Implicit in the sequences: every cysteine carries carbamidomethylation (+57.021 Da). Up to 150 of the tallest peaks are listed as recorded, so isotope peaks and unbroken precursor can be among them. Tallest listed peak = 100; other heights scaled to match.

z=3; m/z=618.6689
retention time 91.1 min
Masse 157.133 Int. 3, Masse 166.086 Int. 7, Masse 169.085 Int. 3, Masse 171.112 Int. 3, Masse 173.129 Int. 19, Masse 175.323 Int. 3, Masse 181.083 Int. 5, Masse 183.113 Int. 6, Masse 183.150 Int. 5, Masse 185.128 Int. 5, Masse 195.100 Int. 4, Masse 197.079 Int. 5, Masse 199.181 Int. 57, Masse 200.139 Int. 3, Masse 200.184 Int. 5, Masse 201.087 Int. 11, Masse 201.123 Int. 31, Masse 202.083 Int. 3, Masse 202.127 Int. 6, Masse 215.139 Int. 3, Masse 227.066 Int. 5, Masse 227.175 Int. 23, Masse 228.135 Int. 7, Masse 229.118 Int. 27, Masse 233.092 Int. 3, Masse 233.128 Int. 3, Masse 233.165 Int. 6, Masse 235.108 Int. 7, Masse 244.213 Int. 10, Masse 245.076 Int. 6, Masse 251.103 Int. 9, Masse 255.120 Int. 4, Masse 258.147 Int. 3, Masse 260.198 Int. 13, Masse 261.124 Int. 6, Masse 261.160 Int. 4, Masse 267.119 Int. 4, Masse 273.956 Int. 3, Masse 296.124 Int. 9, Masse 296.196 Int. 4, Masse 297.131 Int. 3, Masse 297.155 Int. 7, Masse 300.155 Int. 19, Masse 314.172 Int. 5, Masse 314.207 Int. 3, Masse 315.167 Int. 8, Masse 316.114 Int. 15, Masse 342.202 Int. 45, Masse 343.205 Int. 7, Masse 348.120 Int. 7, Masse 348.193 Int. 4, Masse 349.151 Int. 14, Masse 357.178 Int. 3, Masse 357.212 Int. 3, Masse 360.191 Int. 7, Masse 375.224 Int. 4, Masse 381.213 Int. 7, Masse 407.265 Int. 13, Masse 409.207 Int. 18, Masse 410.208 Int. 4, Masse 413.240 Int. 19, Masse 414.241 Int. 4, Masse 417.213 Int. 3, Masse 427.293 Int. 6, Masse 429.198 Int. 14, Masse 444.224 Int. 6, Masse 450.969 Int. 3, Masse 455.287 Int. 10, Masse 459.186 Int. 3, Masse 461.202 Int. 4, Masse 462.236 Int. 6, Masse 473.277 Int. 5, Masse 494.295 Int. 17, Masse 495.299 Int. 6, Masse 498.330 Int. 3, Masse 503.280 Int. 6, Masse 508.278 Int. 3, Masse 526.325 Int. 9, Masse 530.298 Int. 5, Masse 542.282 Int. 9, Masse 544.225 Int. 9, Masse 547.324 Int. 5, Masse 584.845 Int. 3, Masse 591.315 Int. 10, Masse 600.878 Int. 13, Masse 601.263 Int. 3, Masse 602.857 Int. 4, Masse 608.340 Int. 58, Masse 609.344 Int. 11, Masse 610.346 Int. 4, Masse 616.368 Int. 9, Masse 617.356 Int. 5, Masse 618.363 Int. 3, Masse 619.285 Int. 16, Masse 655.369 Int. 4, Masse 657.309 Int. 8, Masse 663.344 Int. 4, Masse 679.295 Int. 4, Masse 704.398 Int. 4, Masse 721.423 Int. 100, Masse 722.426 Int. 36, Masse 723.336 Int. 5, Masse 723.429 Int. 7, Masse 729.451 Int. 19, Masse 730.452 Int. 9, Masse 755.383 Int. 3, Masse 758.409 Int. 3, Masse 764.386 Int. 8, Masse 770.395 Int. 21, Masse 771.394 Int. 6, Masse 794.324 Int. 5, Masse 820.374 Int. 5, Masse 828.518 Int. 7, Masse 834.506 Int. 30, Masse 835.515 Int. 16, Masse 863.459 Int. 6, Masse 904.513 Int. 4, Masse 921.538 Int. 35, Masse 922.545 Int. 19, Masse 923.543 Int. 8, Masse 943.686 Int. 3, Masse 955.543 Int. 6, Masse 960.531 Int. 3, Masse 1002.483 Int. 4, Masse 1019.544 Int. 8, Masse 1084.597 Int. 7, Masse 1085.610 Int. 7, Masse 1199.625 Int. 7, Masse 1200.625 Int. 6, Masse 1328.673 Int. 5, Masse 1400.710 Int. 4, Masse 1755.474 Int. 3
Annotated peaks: int(LA-CO) 157.133 | int(SI-CO) 173.129 | int(SI-H2O) 183.113 | int(LA) 185.128 | a2 199.181 | int(IN-CO) 200.139 | a2 M+1 200.184 | int(AE) 201.087 | int(SI) 201.123 | int(NS) 202.083 | int(SI) M+1 202.127 | int(ED-H2O) 227.066 | b2 227.175 | int(IN) 228.135 | int(ID) 229.118 | int(YS-H2O) 233.092 | int(FL-CO) 233.165 | int(SF) 235.108 | int(ED) 245.076 | int(YS) 251.103 | y2 260.198 | int(FL) 261.160 | int(INS-H2O) 297.155 | int(DLA) 300.155 | int(LAE) 314.172 | a3 314.207 | int(INS) 315.167 | int(AED) 316.114 | b3 342.202 | b3 M+1 343.205 | int(SFL) 348.193 | int(NSF) 349.151 | y3 407.265 | int(IDLA) 413.240 | int(IDLA) M+1 414.241 | a4 427.293 | int(DLAE) 429.198 | b4 455.287 | int(INSF) 462.236 | y4 494.295 | y4 M+1 495.299 | a5 498.330 | b5 526.325 | y5-NH3 591.315 | y5 608.340 | y5 M+1 609.344 | y5 M+2 610.346 | b6 655.369 | y6-NH3 704.398 | y6 721.423 | y6 M+1 722.426 | y6 M+2 723.429 | b7 770.395 | b7 M+1 771.394 | y7 834.506 | y7 M+1 835.515 | y8-NH3 904.513 | y8 921.538 | y8 M+1 922.545 | y8 M+2 923.543 | b9-H2O 1002.483 | y9 1084.597 | y9 M+1 1085.610 | y10 1199.625 | y10 M+1 1200.625 | y11 1328.673
Rank 1: IIDLAEDYSIINSFLK
Chance of being right: 0.99
Modifications: none
Elemental formula: C86H136N18O27
Matched intensity: 71%
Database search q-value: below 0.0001
Protein match: Spindle pole body component (EHI_043950, B1N426)
Location: 70-85
Taxon: Entamoeba histolytica

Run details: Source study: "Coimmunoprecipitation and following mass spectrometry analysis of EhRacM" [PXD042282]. The specimen is from Entamoeba histolytica HM-1:IMSS. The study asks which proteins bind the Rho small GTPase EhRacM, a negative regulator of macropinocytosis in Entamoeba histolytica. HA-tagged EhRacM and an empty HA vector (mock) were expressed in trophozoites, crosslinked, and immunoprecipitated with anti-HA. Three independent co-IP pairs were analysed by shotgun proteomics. Sample details: strain: HM-1:IMSS; material: trophozoites; genotype: empty vector (pEhEx-HA mock); treatment: DSP crosslinking; medium: BIS medium; extract: anti-HA co-immunoprecipitation eluate. Digestion was done with trypsin. Instrument = Orbitrap Fusion Lumos.